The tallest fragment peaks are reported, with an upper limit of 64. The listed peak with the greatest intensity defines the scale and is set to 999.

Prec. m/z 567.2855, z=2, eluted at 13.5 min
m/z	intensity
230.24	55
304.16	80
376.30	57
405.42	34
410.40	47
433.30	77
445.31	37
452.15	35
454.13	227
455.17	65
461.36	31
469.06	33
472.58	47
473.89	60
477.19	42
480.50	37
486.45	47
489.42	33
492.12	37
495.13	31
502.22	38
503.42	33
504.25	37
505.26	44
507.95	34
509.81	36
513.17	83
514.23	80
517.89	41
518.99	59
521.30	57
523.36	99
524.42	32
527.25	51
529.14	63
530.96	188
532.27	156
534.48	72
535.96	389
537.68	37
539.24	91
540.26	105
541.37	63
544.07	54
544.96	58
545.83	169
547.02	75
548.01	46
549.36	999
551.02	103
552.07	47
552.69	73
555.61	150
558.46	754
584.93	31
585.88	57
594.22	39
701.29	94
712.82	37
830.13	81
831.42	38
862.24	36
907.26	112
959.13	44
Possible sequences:
1. [TMT6plex]-ELNDEER | fairly confident, 90%
PTMs: a TMT 6/10/11-plex tag on the N-terminus
Calculated monoisotopic mass: 1132.5563 Da
Share of listed intensity explained: 21%
Backbone bonds with an ion: 2 of 6
Protein: Ubiquitin conjugation factor E4 A (UBE4A, Q14139)
Species: Homo sapiens
Fragment matches:
y2: 304.16
y3: 433.30
b2-H2O: 454.13
b2-H2O 13C: 455.17
precursor-H2O++: 558.46
b4: 701.29

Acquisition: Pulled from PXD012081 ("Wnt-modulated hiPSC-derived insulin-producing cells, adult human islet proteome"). organism=Homo sapiens. Conditions of this sample: run type: fraction series; material: hiPSC-derived pancreatic endocrine cells and adult pancreatic islets (mixed in TMT pool); extract: basic pH reversed-phase peptide fraction. Proteins were cut into peptides with trypsin. Mass spectrometer Orbitrap Fusion, fragmentation CID. Expect fragment mass errors of up to 0.5 m/z.